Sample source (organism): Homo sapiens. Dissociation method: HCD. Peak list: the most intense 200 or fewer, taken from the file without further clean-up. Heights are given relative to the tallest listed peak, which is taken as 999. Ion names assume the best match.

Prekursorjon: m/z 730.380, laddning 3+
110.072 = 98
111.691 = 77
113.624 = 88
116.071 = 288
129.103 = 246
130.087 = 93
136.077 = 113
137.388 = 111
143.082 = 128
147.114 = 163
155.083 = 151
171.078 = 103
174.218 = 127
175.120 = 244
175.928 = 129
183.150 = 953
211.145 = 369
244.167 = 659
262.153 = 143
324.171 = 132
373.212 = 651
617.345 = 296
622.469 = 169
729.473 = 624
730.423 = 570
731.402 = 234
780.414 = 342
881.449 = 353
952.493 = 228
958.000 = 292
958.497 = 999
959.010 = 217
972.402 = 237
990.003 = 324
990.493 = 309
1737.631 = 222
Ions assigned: 136.08 = immonium Y | 175.12 = y1 | 183.15 = a2 | 211.15 = b2 | 262.15 = y2 | 617.35 = y5 | 780.41 = y6 | 881.45 = y7 | 952.49 = y8 | 958.00 = y17-CH4SO++ | 990.00 = y17++
Ranked matches:
  LPPSRPINNM(ox)TATYNQLSR: 0.90
Theoretical neutral mass: 2188.1059 Da
Matched intensity: 35%
Species: Homo sapiens
Observed mass: 2188.118 Da
Order not shown by the fragments: L1-P2, P3-T11, N15-L17